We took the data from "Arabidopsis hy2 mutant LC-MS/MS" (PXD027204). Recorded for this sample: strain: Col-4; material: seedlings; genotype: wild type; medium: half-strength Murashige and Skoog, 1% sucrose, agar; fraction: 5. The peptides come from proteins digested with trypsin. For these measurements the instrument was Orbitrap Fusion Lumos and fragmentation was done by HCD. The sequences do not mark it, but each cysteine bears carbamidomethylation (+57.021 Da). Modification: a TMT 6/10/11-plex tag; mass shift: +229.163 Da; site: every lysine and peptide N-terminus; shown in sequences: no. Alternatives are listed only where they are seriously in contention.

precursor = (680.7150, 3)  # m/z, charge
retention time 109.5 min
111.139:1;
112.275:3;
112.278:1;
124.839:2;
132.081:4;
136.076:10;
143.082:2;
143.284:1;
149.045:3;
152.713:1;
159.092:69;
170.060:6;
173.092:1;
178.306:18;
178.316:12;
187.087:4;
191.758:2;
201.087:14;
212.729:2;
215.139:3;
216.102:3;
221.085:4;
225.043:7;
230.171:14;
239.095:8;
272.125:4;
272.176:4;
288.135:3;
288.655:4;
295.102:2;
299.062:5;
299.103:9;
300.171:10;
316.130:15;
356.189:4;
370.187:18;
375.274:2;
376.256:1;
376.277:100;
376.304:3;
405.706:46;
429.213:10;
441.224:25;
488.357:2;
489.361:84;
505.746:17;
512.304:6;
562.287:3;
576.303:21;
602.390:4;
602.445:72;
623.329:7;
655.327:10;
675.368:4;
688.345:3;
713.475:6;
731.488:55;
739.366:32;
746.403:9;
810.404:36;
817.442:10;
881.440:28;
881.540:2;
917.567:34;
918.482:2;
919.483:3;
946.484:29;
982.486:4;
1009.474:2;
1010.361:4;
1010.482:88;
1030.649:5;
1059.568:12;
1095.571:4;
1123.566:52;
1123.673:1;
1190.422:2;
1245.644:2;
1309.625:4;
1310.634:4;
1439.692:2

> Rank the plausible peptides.
M(ox)AQYAAELWELLK (prob. 0.99)

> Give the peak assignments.
imm(Y) at 136.08; internal-AA at 143.08; imm(W) at 159.09; internal-AE-CO at 173.09; internal-AE at 201.09; cleaved tag at 230.17; internal-AAE at 272.13; internal-LW-CO at 272.18; internal-WE-CO at 288.14; internal-LW at 300.17; internal-WE at 316.13; y1 at 376.28; internal-ELW at 429.21; y2 at 489.36; b3-CH4SO at 512.30; b3 at 576.30; y3 at 602.45; b4-CH4SO at 675.37; y4-H2O at 713.48; y4 at 731.49; b4 at 739.37; b5-CH4SO at 746.40; b5 at 810.40; b6-CH4SO at 817.44; b6 at 881.44; y5 at 917.57; b7-CH4SO at 946.48; a7 at 982.49; b7 at 1010.48; y6 at 1030.65; b8-CH4SO at 1059.57; a8 at 1095.57; b8 at 1123.57; b9-CH4SO at 1245.64

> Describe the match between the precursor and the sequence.
The calculated m/z comes out at 680.7129, for an error of +3.2 ppm.